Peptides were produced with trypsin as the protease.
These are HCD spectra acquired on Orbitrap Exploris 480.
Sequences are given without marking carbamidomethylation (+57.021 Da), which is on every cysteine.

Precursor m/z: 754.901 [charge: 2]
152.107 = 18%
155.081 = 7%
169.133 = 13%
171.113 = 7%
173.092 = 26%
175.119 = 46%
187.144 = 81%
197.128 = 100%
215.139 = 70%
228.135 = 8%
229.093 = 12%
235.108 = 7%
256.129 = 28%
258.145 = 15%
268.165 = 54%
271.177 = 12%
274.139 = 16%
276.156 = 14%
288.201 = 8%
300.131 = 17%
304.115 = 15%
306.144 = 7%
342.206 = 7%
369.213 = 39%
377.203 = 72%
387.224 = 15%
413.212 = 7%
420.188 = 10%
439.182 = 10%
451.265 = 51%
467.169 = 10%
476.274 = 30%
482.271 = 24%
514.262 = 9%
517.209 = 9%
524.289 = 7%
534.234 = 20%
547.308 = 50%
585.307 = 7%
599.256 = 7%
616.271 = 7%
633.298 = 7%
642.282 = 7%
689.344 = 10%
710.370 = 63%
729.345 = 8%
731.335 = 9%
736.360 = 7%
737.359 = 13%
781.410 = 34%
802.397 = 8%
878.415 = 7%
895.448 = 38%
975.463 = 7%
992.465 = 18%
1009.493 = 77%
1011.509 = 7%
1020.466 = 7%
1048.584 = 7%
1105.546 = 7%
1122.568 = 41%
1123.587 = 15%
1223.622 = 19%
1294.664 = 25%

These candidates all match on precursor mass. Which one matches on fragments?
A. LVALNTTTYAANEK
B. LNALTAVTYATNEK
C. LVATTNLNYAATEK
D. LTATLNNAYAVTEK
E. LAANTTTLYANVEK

LTATLNNAYAVTEK, listed as D.

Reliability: very high, 99%
Fragment matches: 155.081 (int TA-H2O) | 171.113 (int AV) | 173.092 (int TA) | 187.144 (a2) | 197.128 (b2-H2O) | 215.139 (b2) | 228.135 (int LN) | 229.093 (int NN) | 235.108 (int AY) | 256.129 (int TAT-H2O) | 258.145 (y2-H2O) | 268.165 (b3-H2O) | 274.139 (int TAT) | 276.156 (y2) | 300.131 (int NNA) | 306.144 (int AYA) | 369.213 (b4-H2O) | 377.203 (y3) | 387.224 (b4) | 413.212 (int LNNA) | 420.188 (int NAYA) | 476.274 (y4) | 547.308 (y5) | 689.344 (y13-H2O++) | 710.370 (y6) | 781.410 (y7) | 878.415 (y8-NH3) | 895.448 (y8) | 992.465 (y9-NH3) | 1009.493 (y9) | 1105.546 (y10-NH3) | 1122.568 (y10) | 1223.622 (y11) | 1294.664 (y12)